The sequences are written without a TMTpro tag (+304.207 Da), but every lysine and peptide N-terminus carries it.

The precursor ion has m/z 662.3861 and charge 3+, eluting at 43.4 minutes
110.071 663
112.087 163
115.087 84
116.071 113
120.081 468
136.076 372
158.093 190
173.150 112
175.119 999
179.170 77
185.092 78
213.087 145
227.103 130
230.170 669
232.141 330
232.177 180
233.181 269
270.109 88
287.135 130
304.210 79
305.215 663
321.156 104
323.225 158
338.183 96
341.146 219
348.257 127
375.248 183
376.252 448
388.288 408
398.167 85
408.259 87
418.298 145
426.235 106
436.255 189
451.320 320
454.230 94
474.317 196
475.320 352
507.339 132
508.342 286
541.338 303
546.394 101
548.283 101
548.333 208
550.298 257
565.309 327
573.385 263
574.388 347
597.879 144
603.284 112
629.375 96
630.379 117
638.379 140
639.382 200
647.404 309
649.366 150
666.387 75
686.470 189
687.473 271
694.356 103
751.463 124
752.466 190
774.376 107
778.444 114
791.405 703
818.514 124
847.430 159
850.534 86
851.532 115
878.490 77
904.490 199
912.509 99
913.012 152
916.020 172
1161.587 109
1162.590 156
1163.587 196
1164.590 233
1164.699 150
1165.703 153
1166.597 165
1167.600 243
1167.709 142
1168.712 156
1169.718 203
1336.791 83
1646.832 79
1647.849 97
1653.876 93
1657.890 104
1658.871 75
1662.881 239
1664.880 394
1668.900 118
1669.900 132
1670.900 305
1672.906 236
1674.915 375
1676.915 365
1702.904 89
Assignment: MNVKIPENIYR
Est. probability: 0.99
Modifications: only the fixed ones
Error: -3.0 ppm
Bond coverage: 9 of 10
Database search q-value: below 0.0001
Protein match: Leucine-rich PPR motif-containing protein, mitochondrial (LRPPRC, P42704)
Residues: 614-624
Protein's organism: Homo sapiens
Order not shown by the fragments: N8-I9
Assignments: R-NH3 immonium (112.087); Y immonium (136.076); y1-NH3 (158.093); y1 (175.119); intact tag (305.215); y2-NH3 (321.156); y2 (338.183); internal PEN (341.146); a1 (408.259); b1 (436.255); internal IPEN (454.230); b4(2+) (541.338); y4-NH3 (548.283); b2 (550.298); y4 (565.309); b5(2+) (597.879); b3 (649.366); y5 (694.356); y6-NH3 (774.376); y6 (791.405); y7 (904.490); y8 (1336.791)

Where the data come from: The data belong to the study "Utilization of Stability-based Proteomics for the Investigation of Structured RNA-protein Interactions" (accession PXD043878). This sample is of Homo sapiens origin. Conditions of this sample: strain: LNCaP; material: nuclear lysate. The digest was prepared with trypsin. The spectra come from Orbitrap Exploris 480, and fragmentation was by HCD.